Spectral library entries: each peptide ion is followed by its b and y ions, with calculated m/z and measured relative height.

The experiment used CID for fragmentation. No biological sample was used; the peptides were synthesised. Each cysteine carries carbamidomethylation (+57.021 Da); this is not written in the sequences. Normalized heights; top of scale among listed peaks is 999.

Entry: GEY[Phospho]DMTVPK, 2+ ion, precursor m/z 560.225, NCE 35
187.071 130 b2
244.166 999 y2
343.234 200 y3
430.101 190 b3
444.282 160 y4
531.714 240 y8^2
545.128 210 b4
575.322 120 y5
676.168 100 b5
690.349 230 y6
777.216 130 b6
876.284 599 b7
933.379 829 y7
973.337 70 b8

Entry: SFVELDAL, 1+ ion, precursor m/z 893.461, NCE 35
334.176 20 b3
431.250 20 y4
463.219 60 b4
560.293 60 y5
576.303 150 b5
659.361 50 y6
691.330 320 b6
762.367 999 b7

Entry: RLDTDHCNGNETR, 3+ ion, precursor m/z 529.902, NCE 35
175.119 73 y1
270.192 36 b2
276.167 836 y2
369.680 436 b6^2
385.219 490 b3
405.209 54 y3
425.677 218 y7^2
449.695 291 b7^2
486.267 109 b4
494.207 818 y8^2
506.717 345 b8^2
519.252 472 y4
535.228 36 b9^2
551.720 54 y9^2
576.274 454 y5
592.249 218 b10^2
601.294 708 b5
602.244 599 y10^2
656.770 999 b11^2
659.757 36 y11^2
690.317 654 y6
707.294 218 b12^2
716.299 91 y12^2
738.353 509 b6
850.347 490 y7

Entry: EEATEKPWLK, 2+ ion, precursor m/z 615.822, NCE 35
259.092 130 b2
260.197 80 y2
330.130 60 b3
344.661 20 b6^2
400.737 20 y6^2
431.177 30 b4
446.276 60 y3
451.261 140 y7^2
486.779 999 y8^2
542.769 330 b9^2
543.329 619 y4
551.301 320 y9^2
560.220 110 b5
671.424 410 y5
688.315 20 b6
785.368 20 b7
800.466 350 y6
901.514 300 y7
971.447 90 b8
972.551 340 y8
1084.531 340 b9
1101.594 20 y9

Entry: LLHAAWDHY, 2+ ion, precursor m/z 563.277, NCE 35
182.081 10 y1
227.175 10 b2
319.140 40 y2
346.145 60 y5^2
364.234 150 b3
434.167 20 y3
435.271 70 b4
450.193 999 y7^2
472.741 170 b8^2
506.309 100 b5
620.246 50 y4
691.283 140 y5
692.388 60 b6
762.321 210 y6
807.415 50 b7
899.379 100 y7
944.474 20 b8